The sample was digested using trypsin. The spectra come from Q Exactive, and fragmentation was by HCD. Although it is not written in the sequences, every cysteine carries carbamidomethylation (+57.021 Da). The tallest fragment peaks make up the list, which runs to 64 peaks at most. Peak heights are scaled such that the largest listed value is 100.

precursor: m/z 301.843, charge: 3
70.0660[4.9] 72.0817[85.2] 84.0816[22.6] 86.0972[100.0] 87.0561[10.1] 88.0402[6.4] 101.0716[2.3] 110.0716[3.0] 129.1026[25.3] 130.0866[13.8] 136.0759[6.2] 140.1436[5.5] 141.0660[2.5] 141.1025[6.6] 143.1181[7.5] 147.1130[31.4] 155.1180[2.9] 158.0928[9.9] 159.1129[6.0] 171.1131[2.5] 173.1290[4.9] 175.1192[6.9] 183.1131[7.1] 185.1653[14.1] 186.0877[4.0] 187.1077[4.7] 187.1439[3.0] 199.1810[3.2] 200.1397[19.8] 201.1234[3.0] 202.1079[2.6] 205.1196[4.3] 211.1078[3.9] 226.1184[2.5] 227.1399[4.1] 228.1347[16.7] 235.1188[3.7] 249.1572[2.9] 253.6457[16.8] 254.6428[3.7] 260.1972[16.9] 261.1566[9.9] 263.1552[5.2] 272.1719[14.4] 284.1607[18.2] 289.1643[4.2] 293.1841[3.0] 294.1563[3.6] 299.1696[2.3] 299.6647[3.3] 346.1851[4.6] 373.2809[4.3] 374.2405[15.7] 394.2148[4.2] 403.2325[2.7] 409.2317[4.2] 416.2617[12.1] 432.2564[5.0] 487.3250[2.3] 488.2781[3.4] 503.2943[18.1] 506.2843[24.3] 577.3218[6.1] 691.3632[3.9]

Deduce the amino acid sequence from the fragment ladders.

A neutral mass of 902.507 Da follows from the precursor at m/z 301.843 with charge 3+.

Reading from the C-terminal end, the y series starts at water plus a proton (19.018):
y1 175.1192: +156.1014 = R
y2 272.1719: +97.0527 = P
y3 409.2317: +137.0598 = H
y4 506.2843: +97.0526 = P
y5 577.3218: +71.0375 = A
y6 691.3632: +114.0414 = N
Beyond the last y ion, up to the whole peptide (MH+): 212.15 = a gap consistent with L/I + V

That gives <212.15>NAPHPR; these steps do not settle the rest.

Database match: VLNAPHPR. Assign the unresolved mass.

VL weighs 212.152, for the gap of 212.15.
Peptide mass: 902.509 Da (calculated).

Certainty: 0.99
Annotation:
m/z 70.0660: P immonium
m/z 72.0817: V immonium
m/z 86.0972: L/I immonium
m/z 87.0561: N immonium
m/z 110.0716: H immonium
m/z 158.0928: y1-NH3
m/z 175.1192: y1
m/z 185.1653: a2
m/z 186.0877: internal-NA
m/z 200.1397: internal-LN-CO
m/z 205.1196: y3(2+)
m/z 228.1347: internal-LN
m/z 235.1188: internal-PH
m/z 253.6457: y4(2+)
m/z 272.1719: y2
m/z 289.1643: y5(2+)
m/z 299.1696: internal-LNA
m/z 346.1851: y6(2+)
m/z 394.2148: y7-NH3(2+)
m/z 409.2317: y3
m/z 506.2843: y4
m/z 577.3218: y5
m/z 691.3632: y6